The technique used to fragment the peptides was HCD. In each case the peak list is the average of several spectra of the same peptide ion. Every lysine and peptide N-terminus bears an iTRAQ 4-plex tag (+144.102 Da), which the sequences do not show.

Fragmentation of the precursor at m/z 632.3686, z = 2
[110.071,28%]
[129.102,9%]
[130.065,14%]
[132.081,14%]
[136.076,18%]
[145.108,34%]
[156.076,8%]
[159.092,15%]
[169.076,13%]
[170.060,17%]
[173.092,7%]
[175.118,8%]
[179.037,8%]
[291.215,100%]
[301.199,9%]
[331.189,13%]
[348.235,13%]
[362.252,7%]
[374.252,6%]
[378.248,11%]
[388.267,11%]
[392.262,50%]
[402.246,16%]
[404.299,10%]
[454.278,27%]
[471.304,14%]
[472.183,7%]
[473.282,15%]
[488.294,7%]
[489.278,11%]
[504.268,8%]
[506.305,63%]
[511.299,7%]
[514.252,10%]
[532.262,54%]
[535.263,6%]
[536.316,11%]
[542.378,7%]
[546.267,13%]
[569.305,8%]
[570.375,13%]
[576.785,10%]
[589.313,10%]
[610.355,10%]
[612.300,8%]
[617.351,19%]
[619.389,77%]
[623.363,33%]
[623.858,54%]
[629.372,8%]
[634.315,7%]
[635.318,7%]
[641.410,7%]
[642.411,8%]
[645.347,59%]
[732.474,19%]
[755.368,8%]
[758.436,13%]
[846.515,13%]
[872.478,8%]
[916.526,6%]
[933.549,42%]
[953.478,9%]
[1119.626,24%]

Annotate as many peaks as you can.
291.215 y1, 619.389 y4, 506.305 y3, 645.347 b4, 623.858 precursor-NH3++, 532.262 b3, 392.262 y2, 933.549 y7, 145.108 cleaved tag, 623.363 precursor-H2O++, 732.474 y5, 617.351 a4, 159.092 imm. W, 846.515 y6, 331.189 b1, 758.436 b5, 489.278 y3-NH3, 514.252 b3-H2O, 872.478 b6, 504.268 a3, 488.294 y3-H2O, 374.252 y2-H2O, 916.526 y7-NH3

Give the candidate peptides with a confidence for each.
WSNILNTK (99%)

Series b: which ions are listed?
b1, b3, b4, b5 and b6.

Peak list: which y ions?
y1, y2, y3, y4, y5, y6 and y7.